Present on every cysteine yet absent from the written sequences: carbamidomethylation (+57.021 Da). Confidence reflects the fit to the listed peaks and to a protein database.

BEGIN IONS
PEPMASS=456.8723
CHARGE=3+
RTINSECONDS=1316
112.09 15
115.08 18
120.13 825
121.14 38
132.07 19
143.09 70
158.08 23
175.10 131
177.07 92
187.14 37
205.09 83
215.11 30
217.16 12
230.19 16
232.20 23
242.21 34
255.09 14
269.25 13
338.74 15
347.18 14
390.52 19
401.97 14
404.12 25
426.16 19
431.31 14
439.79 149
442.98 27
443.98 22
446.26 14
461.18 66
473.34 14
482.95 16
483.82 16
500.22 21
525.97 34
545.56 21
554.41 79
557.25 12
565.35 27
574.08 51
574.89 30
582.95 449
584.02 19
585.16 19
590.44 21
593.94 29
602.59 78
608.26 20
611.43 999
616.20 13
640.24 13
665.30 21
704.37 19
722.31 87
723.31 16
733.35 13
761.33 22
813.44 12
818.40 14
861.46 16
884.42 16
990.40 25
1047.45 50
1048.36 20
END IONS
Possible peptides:
1. FGGGGDRGGFGGGDR: 99%
Elemental formula: C56H81N21O20 | Theoretical neutral mass: 1367.5967 Da | Precursor error: -1.2 ppm | Intensity explained: 75% | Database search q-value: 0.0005 | Residues whose order the peaks leave open: G5-D6, G12-D14
Fragment annotation: imm F (120.13), y1-NH3+ (158.08), y1+ (175.10), a2+ (177.07), b2-H2O+ (187.14), b2+ (205.09), y4+ (404.12), y9++ (439.79), y5+ (461.18), y11++ (525.97), y12++ (554.41), y13++ (582.95), y14++ (611.43), y7+ (665.30), y8+ (722.31), y8+ M+1 (723.31), b9+ (761.33)

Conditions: Species in the dataset: Rhizobium sp. Leaf68 and Sphingomonas sp. Leaf257. Digestion: trypsin. How were the spectra acquired? On Orbitrap Fusion, using HCD. Fragment m/z values are accurate only to about 0.5.